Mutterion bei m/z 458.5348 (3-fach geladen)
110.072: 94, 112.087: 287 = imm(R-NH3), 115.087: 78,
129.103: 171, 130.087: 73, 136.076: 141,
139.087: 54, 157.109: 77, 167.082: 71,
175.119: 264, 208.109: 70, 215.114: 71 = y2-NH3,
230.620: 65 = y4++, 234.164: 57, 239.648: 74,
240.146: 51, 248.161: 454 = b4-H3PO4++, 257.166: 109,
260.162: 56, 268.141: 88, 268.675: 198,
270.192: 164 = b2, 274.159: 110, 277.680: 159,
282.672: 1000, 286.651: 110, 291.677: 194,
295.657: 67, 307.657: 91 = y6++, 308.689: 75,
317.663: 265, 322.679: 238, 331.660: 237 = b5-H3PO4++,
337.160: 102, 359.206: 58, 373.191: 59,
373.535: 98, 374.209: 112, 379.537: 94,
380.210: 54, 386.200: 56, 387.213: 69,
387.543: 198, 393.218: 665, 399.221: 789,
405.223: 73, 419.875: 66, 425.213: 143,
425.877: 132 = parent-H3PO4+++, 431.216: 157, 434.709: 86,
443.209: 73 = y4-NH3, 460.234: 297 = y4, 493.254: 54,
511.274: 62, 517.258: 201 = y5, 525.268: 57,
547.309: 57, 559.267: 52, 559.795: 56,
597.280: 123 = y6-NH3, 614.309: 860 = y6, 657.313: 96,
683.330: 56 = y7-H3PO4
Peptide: RIS[Phospho]RS[Phospho]PGPMRG
Posterior probability: 99%
Modifications: phosphorylation on S3 and phosphorylation on S5; Formula: C49H90N20O20P2S; Calculated monoisotopic mass: 1372.5836 Da; Bonds covered: 4 of 10; Order not fixed by the main ion series: R1-I2, S3-S5, P8-G11

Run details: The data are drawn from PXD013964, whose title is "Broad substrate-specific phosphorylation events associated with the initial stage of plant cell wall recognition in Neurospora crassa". The sample analysed here came from Neurospora crassa. Experimental condition: strain: FGSC 2489; genotype: wild type; medium: Vogel's salts, pre-grown on 2% sucrose; treatment: D-xylose; dose: 2 mM; time: 2 minute; extract: IMAC phosphopeptide enrichment. MS used: Q Exactive.